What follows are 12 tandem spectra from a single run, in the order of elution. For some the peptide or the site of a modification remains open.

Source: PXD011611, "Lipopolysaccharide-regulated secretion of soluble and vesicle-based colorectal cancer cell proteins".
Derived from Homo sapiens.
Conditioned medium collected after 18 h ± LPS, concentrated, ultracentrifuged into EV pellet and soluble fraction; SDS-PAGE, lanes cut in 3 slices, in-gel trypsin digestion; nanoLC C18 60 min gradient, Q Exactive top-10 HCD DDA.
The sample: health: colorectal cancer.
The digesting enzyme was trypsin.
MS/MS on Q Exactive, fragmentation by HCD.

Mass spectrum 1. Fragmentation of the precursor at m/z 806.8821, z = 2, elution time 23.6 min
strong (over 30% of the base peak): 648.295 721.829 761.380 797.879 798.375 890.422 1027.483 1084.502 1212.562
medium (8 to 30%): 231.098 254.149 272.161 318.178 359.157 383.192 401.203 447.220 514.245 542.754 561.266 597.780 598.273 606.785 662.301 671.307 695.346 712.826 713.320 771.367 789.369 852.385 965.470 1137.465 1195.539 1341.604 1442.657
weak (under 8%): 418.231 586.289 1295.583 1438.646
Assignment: AVTEQGHELSNEE[Methyl]R
Conf.: 0.85
Alternative assignments: none
Modified residues: methylation on E13 | Cleavages seen: 13 of 13 | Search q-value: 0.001
Peak labels:
* 318.178 = y2 +E[Methyl]R
* 447.220 = y3 +E
* 561.266 = y4 +N
* 648.295 = y5 +S
* 761.380 = y6 +L
* 890.422 = y7 +E
* 1027.483 = y8 +H
* 514.245 = y8++
* 1084.502 = y9 +G
* 542.754 = y9++
* 1212.562 = y10 +Q
* 606.785 = y10++
* 1341.604 = y11 +E
* 671.307 = y11++
* 1442.657 = y12 +T
* 721.829 = y12++
* 771.367 = y13++ +V
* 272.161 = b3 +AVT
* 401.203 = b4 +E
* 586.289 = b6 +QG
* 852.385 = b8 +HE
* 965.470 = b9 +L
* 1295.583 = b12 +SNE
* 1438.646 = b13 +E[Methyl]
* 1195.539 = y10-NH3
* 597.780 = y10-H2O++
* 598.273 = y10-NH3++
* 662.301 = y11-H2O++
* 712.826 = y12-H2O++
* 713.320 = y12-NH3++
* 254.149 = b3-H2O
* 383.192 = b4-H2O
* 797.879 = prec-H2O++
* 798.375 = prec-NH3++
* 231.098 = internal TE
* 359.157 = internal TEQ

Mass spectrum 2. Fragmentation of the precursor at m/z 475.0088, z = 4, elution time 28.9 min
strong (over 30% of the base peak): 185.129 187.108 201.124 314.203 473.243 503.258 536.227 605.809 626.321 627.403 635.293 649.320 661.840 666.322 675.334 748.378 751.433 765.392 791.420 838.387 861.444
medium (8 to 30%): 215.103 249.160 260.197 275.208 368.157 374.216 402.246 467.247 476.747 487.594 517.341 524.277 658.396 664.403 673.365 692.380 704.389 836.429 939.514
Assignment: ATAAGVKQTESTSFLEKK via the M+1 peak
Conf.: 0.90
Alternative assignments: none
Modified residues: none | Cleavages seen: 6 of 17 | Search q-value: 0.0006
Peak labels:
* 275.208 = y2 +KK
* 517.341 = y4 +LE
* 664.403 = y5 +F
* 751.433 = y6 +S
* 939.514 = y8 +ST
* 791.420 = y14++

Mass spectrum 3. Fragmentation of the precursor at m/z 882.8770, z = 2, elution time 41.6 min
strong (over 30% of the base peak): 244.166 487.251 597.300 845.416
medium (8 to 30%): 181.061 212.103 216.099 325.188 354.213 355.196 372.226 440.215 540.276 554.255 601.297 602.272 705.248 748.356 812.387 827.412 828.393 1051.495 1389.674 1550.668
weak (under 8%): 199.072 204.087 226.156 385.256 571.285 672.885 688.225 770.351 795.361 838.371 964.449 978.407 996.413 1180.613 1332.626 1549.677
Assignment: SQPNLDNC[Trioxidation]PFNDQPK
Conf.: 0.90
Alternative assignments: none
Modified residues: trioxidation on C8 | Cleavages seen: 9 of 14 | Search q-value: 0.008
Peak labels:
* 244.166 = y2 +PK
* 372.226 = y3 +Q
* 487.251 = y4 +D
* 601.297 = y5 +N
* 748.356 = y6 +F
* 845.416 = y7 +P
* 996.413 = y8 +C[Trioxidation]
* 1549.677 = y13
* 216.099 = b2 +SQ
* 540.276 = b5 +PNL
* 226.156 = y2-H2O
* 354.213 = y3-H2O
* 355.196 = y3-NH3
* 827.412 = y7-H2O
* 828.393 = y7-NH3
* 978.407 = y8-H2O
* 199.072 = b2-NH3
* 212.103 = internal PN
* 325.188 = internal PNL
* 440.215 = internal PNLD
* 554.255 = internal PNLDN
* 705.248 = internal PNLDNC[Trioxidation]
* 1550.668 = y13 iso1

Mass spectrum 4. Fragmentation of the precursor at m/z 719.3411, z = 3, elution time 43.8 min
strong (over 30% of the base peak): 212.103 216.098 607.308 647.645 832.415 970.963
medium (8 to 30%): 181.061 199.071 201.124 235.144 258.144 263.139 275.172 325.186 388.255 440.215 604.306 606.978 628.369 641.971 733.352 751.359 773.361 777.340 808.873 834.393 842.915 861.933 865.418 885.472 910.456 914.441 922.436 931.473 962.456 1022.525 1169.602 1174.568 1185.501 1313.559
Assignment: SQPNLDTC[Carbamidomethyl]AFHEQPE[Methyl]LQK
Conf.: 0.85
Alternative assignments: none
Modified residues: carbamidomethylation on C8 and methylation on E15 | Cleavages seen: 11 of 17 | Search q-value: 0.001
Peak labels:
* 275.172 = y2 +QK
* 388.255 = y3 +L
* 628.369 = y5 +PE[Methyl]
* 885.472 = y7 +EQ
* 1022.525 = y8 +H
* 1169.602 = y9 +F
* 751.359 = y12++ +TC[Carbamidomethyl]A
* 808.873 = y13++ +D
* 865.418 = y14++ +L
* 922.436 = y15++ +N
* 970.963 = y16++ +P
* 647.645 = y16+++
* 216.098 = b2 +SQ
* 258.144 = y2-NH3
* 962.456 = y16-NH3++
* 199.071 = b2-NH3
* 212.103 = internal PN
* 325.186 = internal PNL
* 440.215 = internal PNLD

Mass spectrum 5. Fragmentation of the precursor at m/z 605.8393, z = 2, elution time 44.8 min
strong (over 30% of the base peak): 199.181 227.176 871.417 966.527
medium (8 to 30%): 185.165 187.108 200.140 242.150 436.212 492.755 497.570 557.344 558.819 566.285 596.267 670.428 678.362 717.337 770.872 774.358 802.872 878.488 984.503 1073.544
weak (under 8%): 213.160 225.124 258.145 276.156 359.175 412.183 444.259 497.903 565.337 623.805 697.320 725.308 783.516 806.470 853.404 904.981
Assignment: LLLPGPSAADEK
Conf.: 0.90
Alternative assignments: none
Modified residues: none | Cleavages seen: 5 of 11 | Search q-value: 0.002
Peak labels:
* 276.156 = y2 +EK
* 717.337 = y7
* 359.175 = y7++
* 774.358 = y8 +G
* 871.417 = y9 +P
* 436.212 = y9++
* 984.503 = y10 +L
* 492.755 = y10++
* 227.176 = b2 +LL
* 258.145 = y2-H2O
* 853.404 = y9-H2O
* 199.181 = a2

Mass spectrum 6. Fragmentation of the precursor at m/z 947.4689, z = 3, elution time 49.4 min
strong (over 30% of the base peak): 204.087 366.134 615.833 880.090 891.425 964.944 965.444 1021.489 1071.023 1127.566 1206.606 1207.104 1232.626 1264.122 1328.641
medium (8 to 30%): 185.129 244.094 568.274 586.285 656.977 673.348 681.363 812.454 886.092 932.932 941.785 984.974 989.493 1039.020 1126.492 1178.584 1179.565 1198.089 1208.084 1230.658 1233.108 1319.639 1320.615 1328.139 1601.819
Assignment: AIQDGTIVLM[Oxidation]GTYDDGATKLNDEARR via the M+1 peak
Conf.: 0.90
Alternative assignments: none
Modified residues: oxidation on M10 | Cleavages seen: 10 of 25 | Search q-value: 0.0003
Peak labels:
* 1230.658 = y11
* 615.833 = y11++
* 673.348 = y12++ +D
* 891.425 = y16++
* 964.944 = y17++ +M[Oxidation]
* 1021.489 = y18++ +L
* 1071.023 = y19++ +V
* 1127.566 = y20++ +I
* 1206.606 = y22++ +GT
* 1264.122 = y23++ +D
* 1328.139 = y24++ +Q
* 185.129 = b2 +AI
* 586.285 = b6
* 989.493 = y18-CH4SO++
* 1039.020 = y19-CH4SO++
* 1198.089 = y22-NH3++
* 1319.639 = y24-NH3++
* 568.274 = b6-H2O
* 681.363 = b7-H2O
* 244.094 = internal QD
* 965.444 = y17++ iso1
* 1207.104 = y22++ iso1
* 1328.641 = y24++ iso1

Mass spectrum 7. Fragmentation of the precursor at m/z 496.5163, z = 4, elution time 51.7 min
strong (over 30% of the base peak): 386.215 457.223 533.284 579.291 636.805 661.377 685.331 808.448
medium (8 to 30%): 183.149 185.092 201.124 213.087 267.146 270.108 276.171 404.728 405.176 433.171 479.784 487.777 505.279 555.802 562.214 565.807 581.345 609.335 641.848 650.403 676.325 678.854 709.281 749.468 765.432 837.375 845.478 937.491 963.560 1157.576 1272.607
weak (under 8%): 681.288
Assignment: EDLRLPEGDLGKEIE[Methyl]QK
Conf.: 0.20
Alternative assignments: EDLRLPEGDLGKE[Methyl]IEQK (prob. 0.20)
The peaks do not settle the modification site.
Peak labels (best match):
* 845.478 = y7
* 479.784 = y8++ +L
* 565.807 = y10++ +GD
* 678.854 = y12++ +PE
* 386.215 = y6-NH3++
* 609.335 = b5-H2O

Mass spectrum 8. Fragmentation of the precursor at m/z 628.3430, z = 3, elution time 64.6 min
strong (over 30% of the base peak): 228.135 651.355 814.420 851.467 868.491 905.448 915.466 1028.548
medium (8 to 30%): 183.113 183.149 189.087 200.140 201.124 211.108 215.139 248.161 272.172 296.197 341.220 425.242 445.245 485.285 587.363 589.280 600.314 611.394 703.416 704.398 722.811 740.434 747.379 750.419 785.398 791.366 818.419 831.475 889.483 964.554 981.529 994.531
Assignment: ALQM[Oxidation]LLSQPVTYQAFR via the M+1 peak
Conf.: 0.30
Alternative assignments: LVTEFNSQTSAKIFAAR (prob. 0.25)
The evidence is split between these peptides.
Peak labels (best match):
* 785.398 = y6
* 981.529 = y8 +PV

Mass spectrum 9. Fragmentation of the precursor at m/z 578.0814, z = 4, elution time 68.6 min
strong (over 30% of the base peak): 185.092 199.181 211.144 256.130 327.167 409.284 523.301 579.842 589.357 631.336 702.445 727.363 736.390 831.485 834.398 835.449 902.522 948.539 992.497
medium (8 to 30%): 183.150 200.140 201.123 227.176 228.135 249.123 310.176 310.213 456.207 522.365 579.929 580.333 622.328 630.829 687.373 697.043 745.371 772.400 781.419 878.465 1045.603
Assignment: LPVVLPQSTLNLAKPDFGAEAK via the M+1 peak
Conf.: 0.90
Alternative assignments: none
Modified residues: none | Cleavages seen: 9 of 21 | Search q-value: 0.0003
Peak labels:
* 622.328 = y6
* 834.398 = y8 +PD
* 630.829 = y12++
* 687.373 = y13++ +L
* 781.419 = y15++ +ST
* 211.144 = b2 +LP
* 310.213 = b3 +V
* 409.284 = b4 +V
* 522.365 = b5 +L
* 200.140 = y2-H2O
* 201.123 = y2-NH3
* 772.400 = y15-H2O++
* 183.150 = a2
* 631.336 = y12++ iso1

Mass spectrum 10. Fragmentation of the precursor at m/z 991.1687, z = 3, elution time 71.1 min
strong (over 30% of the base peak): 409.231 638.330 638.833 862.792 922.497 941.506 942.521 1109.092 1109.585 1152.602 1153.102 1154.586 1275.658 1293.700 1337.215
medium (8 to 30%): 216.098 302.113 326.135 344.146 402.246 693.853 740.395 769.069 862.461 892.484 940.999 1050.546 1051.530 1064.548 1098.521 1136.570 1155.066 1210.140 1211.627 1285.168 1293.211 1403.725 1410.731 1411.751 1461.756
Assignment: GLSGSFLLDGEEFTIQPQGAGGSLAQPHR via the M+2 peak
Conf.: 0.55
Alternative assignments: none
Peak labels:
* 409.231 = y3 +PHR
* 922.497 = y9
* 1050.546 = y11 +GA
* 1275.658 = y13 +PQ
* 638.330 = y13++
* 1403.725 = y14 +Q
* 1154.586 = y22++
* 693.853 = y14-NH3++
* 638.833 = y13++ iso1

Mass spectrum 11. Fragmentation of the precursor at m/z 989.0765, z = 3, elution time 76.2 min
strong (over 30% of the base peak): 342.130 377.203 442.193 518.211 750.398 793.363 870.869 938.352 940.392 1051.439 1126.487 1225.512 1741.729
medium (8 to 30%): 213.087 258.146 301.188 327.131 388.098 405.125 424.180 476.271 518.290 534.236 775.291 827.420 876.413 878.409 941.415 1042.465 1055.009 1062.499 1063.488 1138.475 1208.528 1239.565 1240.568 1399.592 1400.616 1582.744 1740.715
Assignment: C[Carbamidomethyl]PM[Oxidation]IPC[Carbamidomethyl]YISSPDEC[Carbamidomethyl]LWMDW[Dioxidation]VTEK
Conf.: 0.50
Alternative assignments: C[Carbamidomethyl]PM[Oxidation]IPC[Carbamidomethyl]YISSPDEC[Carbamidomethyl]LWM[Dioxidation]DWVTEK (prob. 0.40)
The peaks do not settle the modification site.
Peak labels (best match):
* 377.203 = y3 +TEK
* 476.271 = y4 +V
* 940.392 = y7 +MDW[Dioxidation]
* 1126.487 = y8 +W
* 1239.565 = y9 +L
* 1399.592 = y10 +C[Carbamidomethyl]
* 1740.715 = y13 +PDE
* 870.869 = y13++
* 405.125 = b3 +C[Carbamidomethyl]PM[Oxidation]
* 518.211 = b4 +I
* 775.291 = b6 +PC[Carbamidomethyl]
* 938.352 = b7 +Y
* 1051.439 = b8 +I
* 1138.475 = b9 +S
* 1225.512 = b10 +S
* 258.146 = y2-H2O
* 213.087 = internal PD
* 342.130 = internal PDE
* 534.236 = internal IPC[Carbamidomethyl]Y
* 1240.568 = y9 iso1

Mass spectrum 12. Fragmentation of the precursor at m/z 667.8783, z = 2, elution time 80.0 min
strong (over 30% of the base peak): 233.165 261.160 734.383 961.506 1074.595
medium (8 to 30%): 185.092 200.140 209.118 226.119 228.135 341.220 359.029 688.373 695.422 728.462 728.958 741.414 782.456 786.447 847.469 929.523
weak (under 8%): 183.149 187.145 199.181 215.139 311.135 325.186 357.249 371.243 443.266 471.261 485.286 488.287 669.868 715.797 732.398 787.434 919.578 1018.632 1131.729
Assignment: FILNLPTFS[Formyl]VR
Conf.: 0.25
Alternative assignments: FILNLPT[Formyl]FSVR (prob. 0.15)
The peaks do not settle the modification site.
Peak labels (best match):
* 734.383 = y6
* 847.469 = y7 +L
* 961.506 = y8 +N
* 1074.595 = y9 +L
* 261.160 = b2 +FI
* 488.287 = b4 +LN
* 471.261 = b4-NH3
* 929.523 = b8-NH3
* 233.165 = a2
* 200.140 = internal LN-CO
* 228.135 = internal LN
* 325.186 = internal NLP
* 341.220 = internal ILN